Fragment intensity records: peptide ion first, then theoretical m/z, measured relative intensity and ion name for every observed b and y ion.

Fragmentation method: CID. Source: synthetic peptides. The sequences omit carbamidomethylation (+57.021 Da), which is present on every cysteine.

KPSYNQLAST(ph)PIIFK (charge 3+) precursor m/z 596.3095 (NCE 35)
204.136 1 y3^2+
226.155 13 b2
260.678 8 y4^2+
294.181 25 y2
295.650 11 b5^2+
309.205 8 y5^2+
313.187 5 b3
359.680 33 b6^2+
399.712 14 y6^2+
407.265 46 y3
416.222 49 b7^2+
443.228 73 y7^2+
451.740 41 b8^2+
476.250 19 b4
478.746 39 y8^2+
495.256 17 b9^2+
520.349 18 y4
535.288 36 y9^2+
585.763 4 b10^2+
590.293 13 b5
599.318 2 y10^2+
617.402 58 y5
634.290 3 b11^2+
656.339 9 y11^2+
690.832 15 b12^2+
718.352 61 b6
737.871 3 y12^2+
747.374 18 b13^2+
781.387 9 y13^2+
798.416 20 y6
820.908 30 b14^2+
829.913 8 y14^2+
831.436 45 b7
885.448 100 y7
902.473 25 b8
956.485 97 y8
989.505 4 b9
1069.569 7 y9

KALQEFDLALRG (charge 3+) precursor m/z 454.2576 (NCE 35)
157.115 1 b3^2+
173.116 2 y3^2+
200.139 1 b2
208.634 3 y4^2+
232.140 7 y2
265.176 20 y5^2+
285.666 2 b5^2+
313.223 7 b3
322.690 10 y6^2+
345.224 95 y3
359.200 6 b6^2+
396.224 6 y7^2+
416.262 100 y4
441.282 7 b4
473.256 36 b8^2+
508.774 41 b9^2+
524.775 3 y9^2+
529.346 23 y5
565.316 9 b10^2+
570.325 18 b5
581.317 4 y10^2+
616.835 1 y11^2+
643.367 7 b11^2+
644.373 33 y6
717.393 7 b6
832.420 25 b7
945.504 3 b8

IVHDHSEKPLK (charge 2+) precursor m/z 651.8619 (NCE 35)
350.219 23 b3
351.213 5 y6^2+
357.250 14 y3
465.246 77 b4
485.345 23 y4
545.786 86 y9^2+
578.809 27 b10^2+
595.320 14 y10^2+
602.305 9 b5
701.419 9 y6
818.379 14 b7
838.478 100 y7
946.474 18 b8
953.505 45 y8
1090.564 9 y9

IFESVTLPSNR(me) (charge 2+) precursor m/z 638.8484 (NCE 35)
261.160 4 b2
390.202 6 b3
477.234 3 b4
487.262 100 y4
508.772 3 y9^2+
576.303 24 b5
582.306 1 y10^2+
600.346 22 y5
677.350 9 b6
701.394 75 y6
790.435 29 b7
800.462 5 y7
887.487 9 b8
974.519 1 b9
1016.537 9 y9

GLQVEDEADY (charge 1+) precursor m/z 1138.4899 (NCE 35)
398.240 3 b4
527.282 10 b5
612.215 1 y5
642.309 11 b6
741.257 7 y6
771.352 35 b7
840.326 10 y7
842.389 73 b8
957.416 100 b9
968.384 8 y8